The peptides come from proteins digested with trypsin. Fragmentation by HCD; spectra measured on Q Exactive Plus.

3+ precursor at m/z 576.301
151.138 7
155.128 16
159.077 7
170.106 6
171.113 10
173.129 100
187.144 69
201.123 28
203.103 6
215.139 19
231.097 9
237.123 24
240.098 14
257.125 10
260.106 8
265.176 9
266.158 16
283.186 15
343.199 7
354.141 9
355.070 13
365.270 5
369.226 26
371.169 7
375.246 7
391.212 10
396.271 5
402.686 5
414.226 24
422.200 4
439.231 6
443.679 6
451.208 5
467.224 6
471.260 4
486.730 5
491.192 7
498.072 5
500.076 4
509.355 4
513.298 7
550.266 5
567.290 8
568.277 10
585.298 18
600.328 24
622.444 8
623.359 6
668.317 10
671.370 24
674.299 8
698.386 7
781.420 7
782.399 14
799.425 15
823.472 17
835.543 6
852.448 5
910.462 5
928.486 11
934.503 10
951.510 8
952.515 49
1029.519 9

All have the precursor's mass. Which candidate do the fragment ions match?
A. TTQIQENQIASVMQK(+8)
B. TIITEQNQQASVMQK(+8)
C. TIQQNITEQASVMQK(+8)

Choice C (TIQQNITEQASVMQK(+8)). b and y ions that find a matching peak: 7 for A, 10 for B and 14 for C.

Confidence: almost certain
Ions assigned:
y1 155.128
internal-AS 159.077
a2 187.144
internal-TE-CO 203.103
b2 215.139
internal-TE 231.097
internal-QQ 257.125
internal-MQ 260.106
y2-H2O 265.176
y2-NH3 266.158
y2 283.186
b3 343.199
internal-QQN 371.169
y7-H2O++ 391.212
y3 414.226
b4 471.260
y4 513.298
b5-H2O 567.290
b5-NH3 568.277
b5 585.298
y5 600.328
y6 671.370
b6 698.386
b7-H2O 781.420
b7-NH3 782.399
b7 799.425
b8-H2O 910.462
b8 928.486
y9 1029.519